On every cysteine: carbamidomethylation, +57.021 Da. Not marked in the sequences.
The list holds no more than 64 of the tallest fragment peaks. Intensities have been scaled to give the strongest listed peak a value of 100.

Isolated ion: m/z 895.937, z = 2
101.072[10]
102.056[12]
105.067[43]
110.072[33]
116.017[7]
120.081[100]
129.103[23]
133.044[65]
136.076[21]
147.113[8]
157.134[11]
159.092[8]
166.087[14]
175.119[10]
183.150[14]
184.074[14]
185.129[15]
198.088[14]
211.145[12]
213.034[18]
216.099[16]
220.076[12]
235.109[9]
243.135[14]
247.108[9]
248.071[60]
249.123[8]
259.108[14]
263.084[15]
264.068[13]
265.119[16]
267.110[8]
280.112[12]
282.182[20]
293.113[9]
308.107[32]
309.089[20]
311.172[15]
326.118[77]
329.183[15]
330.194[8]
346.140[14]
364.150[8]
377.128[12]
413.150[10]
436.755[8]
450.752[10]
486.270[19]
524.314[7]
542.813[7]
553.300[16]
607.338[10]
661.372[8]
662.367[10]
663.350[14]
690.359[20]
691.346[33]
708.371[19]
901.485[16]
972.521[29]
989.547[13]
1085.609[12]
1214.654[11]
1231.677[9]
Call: QSIIEHPIAIEFSCF (prob. 99%)
Elemental formula: C82H123N19O24S
Calculated mass: 1789.8709 Da
Backbone bonds with an ion: 8 of 14
Source protein: Clustered mitochondria protein homolog (clu1, Q7RY84)
Protein positions: 80-94
Species: Neurospora crassa
Precursor neutral mass: 1789.859 Da
Cleavage: one end was not made by the enzyme
Residues whose order the peaks leave open: Q1-S2, I4-H6, P7-A9, I10-E11
Ions assigned: 166.087 y(1) +F, 326.118 y(2) +C, 413.150 y(3) +S, 216.099 b(2) +QS, 329.183 b(3) +I, 708.371 b(6) +IEH, 989.547 b(9) +PIA, 1231.677 b(11) +IE, 308.107 y(2)-H2O, 198.088 b(2)-H2O, 311.172 b(3)-H2O, 553.300 b(5)-H2O, 690.359 b(6)-H2O, 691.346 b(6)-NH3, 901.485 b(8)-NH3, 450.752 b(8)-H2O^2, 972.521 b(9)-NH3, 486.270 b(9)-H2O^2, 1085.609 b(10)-NH3, 542.813 b(10)-H2O^2, 1214.654 b(11)-NH3, 607.338 b(11)-H2O^2, 101.072 a(1), 157.134 internal-IA-CO, 183.150 internal-PI-CO, 185.129 internal-IA, 211.145 internal-PI, 220.076 internal-SC-CO, 235.109 internal-FS, 243.135 internal-IE, 248.071 internal-SC, 267.110 internal-EH, 282.182 internal-PIA, 346.140 internal-EFS-H2O, 364.150 internal-EFS, 524.314 internal-PIAIE, 102.056 imm. E, 110.072 imm. H, 120.081 imm. F, 133.044 imm. C(cam)

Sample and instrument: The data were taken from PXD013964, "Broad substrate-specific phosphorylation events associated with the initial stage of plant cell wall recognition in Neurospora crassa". This one is from Neurospora crassa. Recorded for this sample: strain: FGSC 2489; genotype: wild type; medium: Vogel's salts, pre-grown on 2% sucrose; treatment: cellobiose; dose: 0.5%; time: 2 minute. Proteolysis was carried out with trypsin. Spectra were acquired on Q Exactive.